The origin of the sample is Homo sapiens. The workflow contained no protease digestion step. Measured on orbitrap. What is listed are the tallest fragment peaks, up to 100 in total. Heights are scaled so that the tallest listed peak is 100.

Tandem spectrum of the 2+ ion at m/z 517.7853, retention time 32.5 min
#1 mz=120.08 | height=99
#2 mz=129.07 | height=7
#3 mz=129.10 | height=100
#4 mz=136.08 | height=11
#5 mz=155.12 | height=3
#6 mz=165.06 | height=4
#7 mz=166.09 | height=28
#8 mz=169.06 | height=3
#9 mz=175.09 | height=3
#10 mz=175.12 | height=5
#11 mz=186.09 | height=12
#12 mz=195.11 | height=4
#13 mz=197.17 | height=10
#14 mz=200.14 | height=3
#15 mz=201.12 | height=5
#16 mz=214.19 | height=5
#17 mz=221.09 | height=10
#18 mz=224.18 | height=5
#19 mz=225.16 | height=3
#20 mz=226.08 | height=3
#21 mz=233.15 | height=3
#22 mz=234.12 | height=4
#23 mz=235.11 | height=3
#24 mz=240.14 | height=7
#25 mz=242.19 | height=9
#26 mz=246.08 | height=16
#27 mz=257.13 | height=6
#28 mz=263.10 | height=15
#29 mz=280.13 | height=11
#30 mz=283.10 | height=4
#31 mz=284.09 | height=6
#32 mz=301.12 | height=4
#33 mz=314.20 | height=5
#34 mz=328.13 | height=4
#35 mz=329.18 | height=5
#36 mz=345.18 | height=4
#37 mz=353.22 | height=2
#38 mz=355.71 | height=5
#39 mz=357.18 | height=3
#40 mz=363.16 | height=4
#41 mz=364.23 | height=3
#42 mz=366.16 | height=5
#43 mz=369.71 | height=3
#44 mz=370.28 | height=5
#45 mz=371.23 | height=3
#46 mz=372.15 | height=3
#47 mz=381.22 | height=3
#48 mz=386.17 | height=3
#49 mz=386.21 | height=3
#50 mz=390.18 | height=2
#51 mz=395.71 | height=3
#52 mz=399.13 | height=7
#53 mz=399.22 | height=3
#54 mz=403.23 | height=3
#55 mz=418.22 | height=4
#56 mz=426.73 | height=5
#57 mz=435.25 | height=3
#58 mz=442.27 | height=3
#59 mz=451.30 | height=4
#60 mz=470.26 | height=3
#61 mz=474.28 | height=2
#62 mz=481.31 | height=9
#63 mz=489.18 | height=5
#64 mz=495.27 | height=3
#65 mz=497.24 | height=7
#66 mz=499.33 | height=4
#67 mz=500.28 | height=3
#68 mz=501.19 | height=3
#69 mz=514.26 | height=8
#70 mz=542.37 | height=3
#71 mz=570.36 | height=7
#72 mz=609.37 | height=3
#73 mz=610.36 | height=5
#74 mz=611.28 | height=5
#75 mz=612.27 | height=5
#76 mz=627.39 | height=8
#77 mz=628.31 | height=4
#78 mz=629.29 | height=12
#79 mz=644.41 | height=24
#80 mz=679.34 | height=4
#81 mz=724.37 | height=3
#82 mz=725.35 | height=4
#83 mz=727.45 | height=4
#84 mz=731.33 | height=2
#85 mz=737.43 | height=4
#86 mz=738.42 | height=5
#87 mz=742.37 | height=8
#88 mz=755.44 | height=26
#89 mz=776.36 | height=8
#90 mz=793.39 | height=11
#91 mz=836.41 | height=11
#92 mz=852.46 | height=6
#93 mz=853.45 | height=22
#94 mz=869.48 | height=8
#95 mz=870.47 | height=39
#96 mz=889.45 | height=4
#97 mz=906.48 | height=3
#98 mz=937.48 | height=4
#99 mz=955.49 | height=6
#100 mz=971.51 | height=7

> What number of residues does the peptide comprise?
Residues: 9.

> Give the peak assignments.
[(166.09, "y1 +F"), (280.13, "y2 +N"), (793.39, "y7"), (906.48, "y8 +I"), (242.19, "b2 +KI"), (370.28, "b3 +K"), (499.33, "b4 +E"), (570.36, "b5 +A"), (314.20, "b6(2+) +G"), (755.44, "b7 +Q"), (869.48, "b8 +N"), (435.25, "b8(2+)"), (263.10, "y2-NH3"), (390.18, "y3-H2O"), (776.36, "y7-NH3"), (224.18, "b2-H2O"), (225.16, "b2-NH3"), (481.31, "b4-H2O"), (609.37, "b6-H2O"), (610.36, "b6-NH3"), (737.43, "b7-H2O"), (738.42, "b7-NH3"), (369.71, "b7-NH3(2+)"), (852.46, "b8-NH3"), (426.73, "b8-NH3(2+)"), (214.19, "a2"), (542.37, "a5"), (727.45, "a7"), (257.13, "int. AGQ"), (329.18, "int. KEA"), (353.22, "int. IKE-H2O"), (371.23, "int. IKE"), (386.17, "int. EAGQ"), (386.21, "int. KEAG"), (442.27, "int. IKEA"), (120.08, "Imm-F")]

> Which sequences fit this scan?
KIKEAGQNF
Est. probability: 0.99